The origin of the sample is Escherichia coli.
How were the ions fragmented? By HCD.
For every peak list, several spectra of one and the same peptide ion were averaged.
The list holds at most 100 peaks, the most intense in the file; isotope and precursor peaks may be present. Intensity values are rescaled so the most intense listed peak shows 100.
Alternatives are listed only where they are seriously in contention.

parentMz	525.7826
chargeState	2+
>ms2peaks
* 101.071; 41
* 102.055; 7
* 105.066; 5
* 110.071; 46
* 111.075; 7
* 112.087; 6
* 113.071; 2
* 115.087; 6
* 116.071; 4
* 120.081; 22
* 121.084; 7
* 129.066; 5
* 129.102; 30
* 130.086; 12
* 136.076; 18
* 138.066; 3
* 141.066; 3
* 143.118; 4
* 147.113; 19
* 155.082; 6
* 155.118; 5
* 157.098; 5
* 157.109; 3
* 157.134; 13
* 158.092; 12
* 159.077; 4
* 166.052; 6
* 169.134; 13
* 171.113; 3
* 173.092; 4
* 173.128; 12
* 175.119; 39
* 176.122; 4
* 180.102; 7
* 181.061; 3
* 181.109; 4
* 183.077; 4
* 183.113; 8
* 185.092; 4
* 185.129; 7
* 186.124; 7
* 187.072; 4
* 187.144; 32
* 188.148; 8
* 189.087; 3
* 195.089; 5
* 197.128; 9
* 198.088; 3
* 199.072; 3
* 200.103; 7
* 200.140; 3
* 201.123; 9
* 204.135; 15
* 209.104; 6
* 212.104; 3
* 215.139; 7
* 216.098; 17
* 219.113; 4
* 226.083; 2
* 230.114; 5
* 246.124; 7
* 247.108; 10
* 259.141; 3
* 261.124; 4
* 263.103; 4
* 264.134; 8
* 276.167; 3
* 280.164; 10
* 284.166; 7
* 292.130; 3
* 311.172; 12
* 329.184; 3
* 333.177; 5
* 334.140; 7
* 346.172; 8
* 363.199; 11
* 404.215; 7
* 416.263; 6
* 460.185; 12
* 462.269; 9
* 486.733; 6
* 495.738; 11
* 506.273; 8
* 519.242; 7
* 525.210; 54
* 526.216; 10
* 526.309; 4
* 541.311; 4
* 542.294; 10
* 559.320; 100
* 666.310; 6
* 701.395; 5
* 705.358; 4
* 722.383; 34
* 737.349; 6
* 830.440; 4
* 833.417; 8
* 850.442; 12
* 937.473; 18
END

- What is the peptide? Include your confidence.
    LSQYPVSTR - 99%

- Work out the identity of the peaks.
  101.071  immonium Q
112.087  immonium R-NH3
136.076  immonium Y
157.109  y(1)-H2O
158.092  y(1)-NH3
173.128  a(2)
175.119  y(1)
176.122  y(1) 13C
183.113  b(2)-H2O
201.123  b(2)
259.141  y(2)-NH3
276.167  y(2)
280.164  y(5) 2+
284.166  internal-PVS
311.172  b(3)-H2O
329.184  b(3)
346.172  y(3)-NH3
363.199  y(3)
462.269  y(4)
541.311  y(5)-H2O
542.294  y(5)-NH3
559.320  y(5)
705.358  y(6)-NH3
722.383  y(6)
833.417  y(7)-NH3
850.442  y(7)
937.473  y(8)

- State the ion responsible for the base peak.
  m/z 559.320 = y(5); the last 5 residues (PVSTR), charge 1+.

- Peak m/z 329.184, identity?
  m/z 329.184 corresponds to b(3), i.e. the first 3 residues (LSQ), charge 1+.

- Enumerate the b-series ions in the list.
  b2 and b3.